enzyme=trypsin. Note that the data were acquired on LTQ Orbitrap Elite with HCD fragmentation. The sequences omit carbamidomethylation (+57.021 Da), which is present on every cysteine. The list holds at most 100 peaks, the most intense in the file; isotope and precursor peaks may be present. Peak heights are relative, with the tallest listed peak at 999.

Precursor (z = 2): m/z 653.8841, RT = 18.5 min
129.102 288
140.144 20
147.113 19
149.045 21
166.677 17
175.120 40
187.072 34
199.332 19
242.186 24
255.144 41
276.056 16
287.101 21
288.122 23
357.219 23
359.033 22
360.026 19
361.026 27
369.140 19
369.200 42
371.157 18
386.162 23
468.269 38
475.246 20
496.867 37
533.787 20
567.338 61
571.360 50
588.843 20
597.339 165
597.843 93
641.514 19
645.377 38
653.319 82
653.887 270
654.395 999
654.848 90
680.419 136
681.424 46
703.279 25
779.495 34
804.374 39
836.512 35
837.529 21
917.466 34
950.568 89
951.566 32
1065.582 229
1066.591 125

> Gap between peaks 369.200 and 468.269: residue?
Measured gap 99.069 versus residue mass 99.068: a match to valine (V).

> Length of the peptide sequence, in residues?
The peptide has 12 residues.

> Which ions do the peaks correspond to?
y1 = 175.120, b2 = 242.186, DNG internal = 287.101, b3 = 357.219, y3 = 369.200, y4 = 468.269, y5 = 567.338, y11(2+) = 597.339, y11(2+) iso1 = 597.843, prec-NH3(2+) = 645.377, prec(2+) = 653.887, y6 = 680.419, y6 iso1 = 681.424, y7 = 779.495, y8 = 836.512, y9 = 950.568, y9 iso1 = 951.566, y10 = 1065.582, y10 iso1 = 1066.591

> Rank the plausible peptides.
{"IKDNGVIVVGHR": "very strong, 99%"}